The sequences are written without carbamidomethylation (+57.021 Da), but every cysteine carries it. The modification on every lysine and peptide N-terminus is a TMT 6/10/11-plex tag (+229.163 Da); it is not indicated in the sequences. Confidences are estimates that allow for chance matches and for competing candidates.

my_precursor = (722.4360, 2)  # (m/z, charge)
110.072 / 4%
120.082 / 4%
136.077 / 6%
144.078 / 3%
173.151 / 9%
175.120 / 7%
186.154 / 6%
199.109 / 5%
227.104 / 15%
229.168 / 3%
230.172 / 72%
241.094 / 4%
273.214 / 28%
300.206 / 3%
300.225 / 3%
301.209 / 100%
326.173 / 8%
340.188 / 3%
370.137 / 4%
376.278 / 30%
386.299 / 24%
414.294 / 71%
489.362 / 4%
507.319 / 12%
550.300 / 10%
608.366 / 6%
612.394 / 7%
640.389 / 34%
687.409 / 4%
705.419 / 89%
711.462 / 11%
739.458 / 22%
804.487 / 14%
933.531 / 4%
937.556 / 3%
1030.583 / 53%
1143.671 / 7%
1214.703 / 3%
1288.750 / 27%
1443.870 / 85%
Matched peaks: y1 376.278, y2 507.319, y3 608.366, y4 705.419, y5 804.487, y6 933.531, y7 1030.583, y8 1143.671, b1 301.209, b2 414.294, b4 640.389, b5 739.458, b7 937.556, y4-H2O 687.409, a1 273.214, a2 386.299, a4 612.394, a5 711.462, parent 1443.870, int. PT 199.109, int. PE 227.104, int. PEV 326.173, int. LPE 340.188, tag ion 230.172
Peptide call: ALPEVPTMK
Confidence in the match: 99%
Could also be: none found
Mods: only the fixed ones
Molecular formula: C60[13C]8H116N12[15N]2O17S
Calculated mass: 1442.8573 Da
Precursor mass error: +0.1 ppm
Intensity explained: 88%
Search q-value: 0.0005
Taxon: Cupriavidus necator
Observed mass: 1442.857 Da
Residues the ladder does not order: none

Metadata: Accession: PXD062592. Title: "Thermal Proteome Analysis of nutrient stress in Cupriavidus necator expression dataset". The material is from Cupriavidus necator H16. Experimental condition: strain: H16; material: cells. Protein digestion was performed with trypsin. For these measurements the instrument was Q Exactive. The software merged each recognised isotope cluster into one peak at charge 1.